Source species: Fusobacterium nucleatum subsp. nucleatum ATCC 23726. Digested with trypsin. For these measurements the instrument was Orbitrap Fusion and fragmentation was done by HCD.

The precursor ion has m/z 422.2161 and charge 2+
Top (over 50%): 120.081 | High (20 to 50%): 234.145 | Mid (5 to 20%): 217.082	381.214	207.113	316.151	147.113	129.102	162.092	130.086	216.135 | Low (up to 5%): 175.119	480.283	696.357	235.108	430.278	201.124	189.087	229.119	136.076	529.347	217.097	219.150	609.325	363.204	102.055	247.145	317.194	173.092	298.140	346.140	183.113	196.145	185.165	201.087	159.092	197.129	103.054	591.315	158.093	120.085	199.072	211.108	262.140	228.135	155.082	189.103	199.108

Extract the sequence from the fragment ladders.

The precursor, m/z 422.2161 with charge state 2+, has neutral mass 842.418 Da.

y ladder as read from the C-terminus, with water plus a proton (19.018) as the base:
y1 147.113: +128.095 = K
y2 234.145: +87.032 = S
y3 381.214: +147.069 = F
y4 480.283: +99.069 = V
y5 609.325: +129.042 = E
y6 696.357: +87.032 = S
Delta (MH+ - last y): 147.07 = F

Match = FSEVFSK, mass (calc.) = 842.417 Da.

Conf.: 99%
Fragment annotation:
102.055,immonium E
120.081,immonium F
129.102,y1-H2O
130.086,y1-NH3
147.113,y1
189.087,int(SE-CO)
199.072,int(SE-H2O)
201.124,int(EV-CO)
207.113,a2
211.108,int(EV-H2O)
216.135,y2-H2O
217.082,int(SE)
217.097,b2-H2O
219.150,int(VF-CO)
229.119,int(EV)
234.145,y2
235.108,b2
247.145,int(VF)
298.140,int(SEV-H2O)
316.151,int(SEV)
346.140,b3-H2O
363.204,y3-H2O
381.214,y3
480.283,y4
591.315,y5-H2O
609.325,y5
696.357,y6